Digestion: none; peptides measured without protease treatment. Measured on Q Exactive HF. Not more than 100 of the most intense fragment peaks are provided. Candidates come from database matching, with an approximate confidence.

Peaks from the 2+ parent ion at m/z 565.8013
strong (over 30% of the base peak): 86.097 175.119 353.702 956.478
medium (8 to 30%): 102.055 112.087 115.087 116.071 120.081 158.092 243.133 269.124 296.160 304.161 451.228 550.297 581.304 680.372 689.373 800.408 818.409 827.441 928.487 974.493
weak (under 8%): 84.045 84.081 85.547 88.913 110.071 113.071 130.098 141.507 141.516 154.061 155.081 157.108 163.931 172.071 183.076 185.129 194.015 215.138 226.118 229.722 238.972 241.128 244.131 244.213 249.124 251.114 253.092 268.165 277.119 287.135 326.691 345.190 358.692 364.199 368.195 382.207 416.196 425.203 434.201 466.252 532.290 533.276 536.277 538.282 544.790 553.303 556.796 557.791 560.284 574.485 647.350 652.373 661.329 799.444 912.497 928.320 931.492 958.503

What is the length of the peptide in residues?
A total of 9 residues.

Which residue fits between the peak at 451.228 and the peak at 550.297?
The residue mass of valine (V) is 99.068, which matches the gap of 99.069.

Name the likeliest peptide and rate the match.
  [Gln->pyro-Glu]-QALERVFER, 0.99

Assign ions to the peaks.
175.119 is y1; 304.161 is y2; 451.228 is y3; 550.297 is y4; 353.702 is y5 2+; 183.076 is b2; 296.160 is b3; 425.203 is b4; 581.304 is b5; 680.372 is b6; 827.441 is b7; 956.478 is b8; 157.108 is y1-H2O; 158.092 is y1-NH3; 287.135 is y2-NH3; 434.201 is y3-NH3; 532.290 is y4-H2O; 533.276 is y4-NH3; 689.373 is y5-NH3; 345.190 is y5-NH3 2+; 818.409 is y6-NH3; 931.492 is y7-NH3; 466.252 is y7-NH3 2+; 84.045 is a1; 155.081 is a2; 268.165 is a3; 652.373 is a6; 799.444 is a7; 928.487 is a8; 556.796 is parent-H2O 2+; 185.129 is int. AL; 215.138 is int. LE-CO; 243.133 is int. LE; 249.124 is int. FE-CO; 277.119 is int. FE; 86.097 is immonium L/I; 102.055 is immonium E; 112.087 is immonium R-NH3; 120.081 is immonium F

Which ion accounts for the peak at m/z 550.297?
m/z 550.297 corresponds to y4, i.e. the last 4 residues (VFER), charge 1+.

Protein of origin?
Paired mesoderm homeobox protein 1 (PRRX1, P54821), residues 107 to 115; it is shared, with other genes numbering 1.

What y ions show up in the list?
y1, y2, y3, y4 and y5.

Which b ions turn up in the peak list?
b2, b3, b4, b5, b6, b7 and b8.